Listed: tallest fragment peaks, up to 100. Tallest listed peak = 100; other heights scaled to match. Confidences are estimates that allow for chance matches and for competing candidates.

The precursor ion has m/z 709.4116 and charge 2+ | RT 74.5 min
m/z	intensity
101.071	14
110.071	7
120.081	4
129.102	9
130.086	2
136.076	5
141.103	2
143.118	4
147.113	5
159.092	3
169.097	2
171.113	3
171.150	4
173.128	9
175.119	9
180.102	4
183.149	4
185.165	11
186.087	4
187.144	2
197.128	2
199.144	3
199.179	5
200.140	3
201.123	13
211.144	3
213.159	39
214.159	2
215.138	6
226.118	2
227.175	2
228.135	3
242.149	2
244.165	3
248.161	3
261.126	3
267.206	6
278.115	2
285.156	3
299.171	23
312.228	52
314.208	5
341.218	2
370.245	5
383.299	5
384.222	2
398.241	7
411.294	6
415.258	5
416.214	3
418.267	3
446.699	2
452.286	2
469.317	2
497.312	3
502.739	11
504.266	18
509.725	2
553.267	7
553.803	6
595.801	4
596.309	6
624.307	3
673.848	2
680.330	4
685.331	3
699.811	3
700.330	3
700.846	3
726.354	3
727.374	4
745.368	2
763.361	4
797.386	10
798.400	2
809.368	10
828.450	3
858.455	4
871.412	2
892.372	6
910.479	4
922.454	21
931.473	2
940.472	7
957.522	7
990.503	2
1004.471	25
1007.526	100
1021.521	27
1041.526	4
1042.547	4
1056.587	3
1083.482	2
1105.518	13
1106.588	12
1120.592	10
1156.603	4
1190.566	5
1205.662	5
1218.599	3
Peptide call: VLVVPIAEGVHER, confident, 99%
Modifications: none
Theoretical neutral mass: 1416.8089 Da
Cleavages seen: 7 of 12
Neutral mass: 1416.809 Da
Order not fixed by the main ion series: V1-L2, E8-E12
Marked peaks:
- 1007.526: y9+
- 312.228: b3+
- 213.159: b2+
- 504.266: y9++
- 1106.588: y10+
- 185.165: a2+
- 797.386: y7+
- 175.119: y1+
- 110.071: imm H
- 411.294: b4+
- 553.803: y10++
- 1205.662: y11+
- 383.299: a4+
- 910.479: y8+
- 726.354: y6+
- 990.503: y9-NH3+
Probably co-isolated: LGQVVIEM[Oxidation]DGITK (2+, m/z 709.88): y1+ 147.113, b2+ 171.113, y2+ 248.161, b3+ 299.171, b4+ 398.241, y4+ 418.267, y6+ 680.330, y7+ 809.368, y8+ 922.454, y9+ 1021.521, y10+ 1120.592

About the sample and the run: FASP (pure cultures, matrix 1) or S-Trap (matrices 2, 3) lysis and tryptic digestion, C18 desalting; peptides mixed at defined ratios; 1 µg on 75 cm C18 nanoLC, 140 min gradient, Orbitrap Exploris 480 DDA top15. The digest was prepared with trypsin. Fragmentation was carried out by HCD, with Orbitrap Exploris 480 as the instrument.